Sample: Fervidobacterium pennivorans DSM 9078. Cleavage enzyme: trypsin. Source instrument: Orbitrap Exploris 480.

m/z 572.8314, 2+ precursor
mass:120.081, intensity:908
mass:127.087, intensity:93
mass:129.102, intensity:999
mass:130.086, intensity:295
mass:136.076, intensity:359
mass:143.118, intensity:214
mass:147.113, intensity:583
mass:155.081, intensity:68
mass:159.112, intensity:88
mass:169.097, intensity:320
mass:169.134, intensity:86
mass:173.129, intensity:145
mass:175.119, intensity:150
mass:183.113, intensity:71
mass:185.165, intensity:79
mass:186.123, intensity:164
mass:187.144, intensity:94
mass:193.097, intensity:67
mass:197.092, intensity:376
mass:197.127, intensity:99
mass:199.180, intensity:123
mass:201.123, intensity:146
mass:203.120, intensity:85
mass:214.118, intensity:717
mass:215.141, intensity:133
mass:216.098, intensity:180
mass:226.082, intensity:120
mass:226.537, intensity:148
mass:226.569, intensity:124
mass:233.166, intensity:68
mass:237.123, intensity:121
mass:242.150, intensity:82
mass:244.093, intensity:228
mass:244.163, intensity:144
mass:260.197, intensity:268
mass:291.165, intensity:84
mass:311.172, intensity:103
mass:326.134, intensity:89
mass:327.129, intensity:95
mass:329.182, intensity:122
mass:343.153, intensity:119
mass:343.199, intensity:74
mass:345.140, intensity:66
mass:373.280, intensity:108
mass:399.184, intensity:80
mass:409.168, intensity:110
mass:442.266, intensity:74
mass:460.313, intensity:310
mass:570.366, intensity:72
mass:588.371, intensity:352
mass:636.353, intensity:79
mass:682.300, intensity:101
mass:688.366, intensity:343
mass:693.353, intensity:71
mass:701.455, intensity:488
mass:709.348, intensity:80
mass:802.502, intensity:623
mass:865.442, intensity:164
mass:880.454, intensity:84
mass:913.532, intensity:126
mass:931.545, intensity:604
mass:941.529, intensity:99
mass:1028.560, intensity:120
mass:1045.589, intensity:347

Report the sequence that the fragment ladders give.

Given a precursor m/z of 572.8314 and a charge of 2+, the neutral mass equals 1143.648 Da.

y-ion series, C-terminus onward, starting at 19.018 (water plus a proton):
y1 147.113: +128.095 = K
y2 260.197: +113.084 = L/I
y3 373.280: +113.083 = L/I
y4 460.313: +87.033 = S
y5 588.371: +128.058 = Q
y6 701.455: +113.084 = L/I
y7 802.502: +101.047 = T
y8 931.545: +129.043 = E
y9 1045.589: +114.044 = N
MH+ minus the last y ion: 99.07 = V

Matched to VNETIQSLLK, 1143.650 Da calc. These steps cannot tell L from I.

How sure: 99%
Labelled peaks:
mz,ion
129.102,y1-18
130.086,y1-17
147.113,y1
173.129,internal SL-28
183.113,internal SL-18
186.123,a2
197.092,b2-17
201.123,internal SL
214.118,b2
216.098,internal QS
226.082,internal NE-18
242.150,internal IQ
244.093,internal NE
260.197,y2
311.172,internal IQS-18
326.134,b3-17
327.129,internal NET-18
329.182,internal IQS
343.199,internal TIQ
345.140,internal NET
373.280,y3
442.266,internal IQSL
460.313,y4
570.366,y5-18
588.371,y5
701.455,y6
802.502,y7
913.532,y8-18
931.545,y8
1028.560,y9-17
1045.589,y9